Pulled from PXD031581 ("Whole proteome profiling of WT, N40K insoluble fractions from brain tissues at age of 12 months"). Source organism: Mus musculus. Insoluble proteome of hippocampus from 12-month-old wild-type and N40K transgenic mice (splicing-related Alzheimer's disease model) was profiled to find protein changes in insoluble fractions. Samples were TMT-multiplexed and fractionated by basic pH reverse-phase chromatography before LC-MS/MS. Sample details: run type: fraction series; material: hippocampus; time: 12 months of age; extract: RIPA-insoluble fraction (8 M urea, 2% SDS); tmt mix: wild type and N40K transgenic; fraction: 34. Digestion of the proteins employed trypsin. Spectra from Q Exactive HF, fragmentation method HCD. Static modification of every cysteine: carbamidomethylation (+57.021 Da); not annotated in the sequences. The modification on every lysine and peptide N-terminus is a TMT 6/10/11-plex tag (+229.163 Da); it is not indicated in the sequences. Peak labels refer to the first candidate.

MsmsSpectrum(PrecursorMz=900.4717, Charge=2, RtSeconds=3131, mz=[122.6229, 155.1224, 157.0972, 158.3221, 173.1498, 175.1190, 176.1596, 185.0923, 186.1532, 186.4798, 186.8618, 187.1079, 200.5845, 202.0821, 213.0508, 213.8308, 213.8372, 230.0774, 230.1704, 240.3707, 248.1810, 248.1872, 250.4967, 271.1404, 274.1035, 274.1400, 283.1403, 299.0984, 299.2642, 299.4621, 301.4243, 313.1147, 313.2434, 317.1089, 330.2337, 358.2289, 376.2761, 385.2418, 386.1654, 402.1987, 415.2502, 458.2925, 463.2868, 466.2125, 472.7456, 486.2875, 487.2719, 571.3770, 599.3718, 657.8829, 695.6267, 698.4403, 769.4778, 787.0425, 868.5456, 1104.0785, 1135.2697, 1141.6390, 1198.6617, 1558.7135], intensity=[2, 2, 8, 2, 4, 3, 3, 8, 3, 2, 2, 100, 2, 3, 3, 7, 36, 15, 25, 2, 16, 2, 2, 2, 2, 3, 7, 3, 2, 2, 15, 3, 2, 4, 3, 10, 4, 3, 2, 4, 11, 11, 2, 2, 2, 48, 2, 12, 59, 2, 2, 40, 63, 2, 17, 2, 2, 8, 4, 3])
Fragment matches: 157.0972 GV internal, 185.0923 SP internal, 187.1079 y(2), 202.0821 ND-CO internal, 230.0774 ND internal, 230.1704 tag ion, 271.1404 GVN internal, 274.1035 TGD internal, 274.1400 y(3), 299.0984 NDS-H2O internal, 317.1089 NDS internal, 330.2337 a(1), 358.2289 b(1), 386.1654 DGVN internal, 415.2502 b(2), 458.2925 a(3), 486.2875 b(3), 571.3770 a(4), 599.3718 b(4), 698.4403 b(5), 769.4778 b(6), 868.5456 b(7), 1141.6390 b(10), 1198.6617 b(11)
Possible peptides:
* QGAIVAVTGDGVNDSPA [confident]
Modified residues: only the fixed ones
Chemical formula: C73[13C]4H127N20[15N]O28
Precursor error: +1.4 ppm
Share of listed intensity explained: 75%
Cleavages seen: 11 of 16
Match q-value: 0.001